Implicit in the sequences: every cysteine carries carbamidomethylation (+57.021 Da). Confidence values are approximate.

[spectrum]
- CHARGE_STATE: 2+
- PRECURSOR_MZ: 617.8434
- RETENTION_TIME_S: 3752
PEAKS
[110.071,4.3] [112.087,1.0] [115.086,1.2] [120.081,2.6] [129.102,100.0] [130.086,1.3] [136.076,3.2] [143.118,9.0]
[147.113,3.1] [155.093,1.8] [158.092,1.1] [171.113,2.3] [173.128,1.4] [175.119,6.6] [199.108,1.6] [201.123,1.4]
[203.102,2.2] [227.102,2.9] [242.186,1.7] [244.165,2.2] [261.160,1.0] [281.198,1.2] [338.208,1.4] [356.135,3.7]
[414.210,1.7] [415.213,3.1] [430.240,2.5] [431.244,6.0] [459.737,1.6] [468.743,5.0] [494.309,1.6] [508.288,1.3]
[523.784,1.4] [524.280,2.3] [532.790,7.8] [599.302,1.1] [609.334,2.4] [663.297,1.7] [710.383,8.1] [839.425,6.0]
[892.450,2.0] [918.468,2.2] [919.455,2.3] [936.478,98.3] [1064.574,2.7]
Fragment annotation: 175.119 y(1); 508.288 y(4); 609.334 y(5); 710.383 y(6); 839.425 y(7); 936.478 y(8); 468.743 y(8)^2; 1064.574 y(9); 532.790 y(9)^2; 171.113 b(2); 158.092 y(1)-NH3; 918.468 y(8)-H2O; 919.455 y(8)-NH3; 459.737 y(8)-H2O^2; 523.784 y(9)-H2O^2; 524.280 y(9)-NH3^2; 281.198 b(3)-H2O; 143.118 a(2); 199.108 internal-PE-CO; 203.102 internal-TT; 227.102 internal-PE; 242.186 internal-LK; 663.297 internal-PETTYA; 112.087 imm. R-NH3; 136.076 imm. Y
Possible peptides:
#1 GLKPETTYAVR | almost certain
Mods: none
Monoisotopic mass: 1233.6717 Da
Precursor error: +0.4 ppm
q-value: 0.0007
Precursor neutral mass: 1233.672 Da
Termini: one end was not made by the enzyme
Residues the ladder does not order: G1-L2, Y8-V10

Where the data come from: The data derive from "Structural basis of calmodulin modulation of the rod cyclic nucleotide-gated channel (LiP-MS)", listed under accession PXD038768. Derived from Bos taurus. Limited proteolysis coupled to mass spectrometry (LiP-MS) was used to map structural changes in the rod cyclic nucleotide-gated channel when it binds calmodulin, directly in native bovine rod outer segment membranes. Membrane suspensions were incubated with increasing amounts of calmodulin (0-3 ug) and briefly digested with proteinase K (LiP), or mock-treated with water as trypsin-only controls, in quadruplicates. Experimental condition: material: rod outer segment membranes. Proteins were subjected to digestion with trypsin. Spectra were acquired by HCD fragmentation; the instrument was Orbitrap Exploris 480.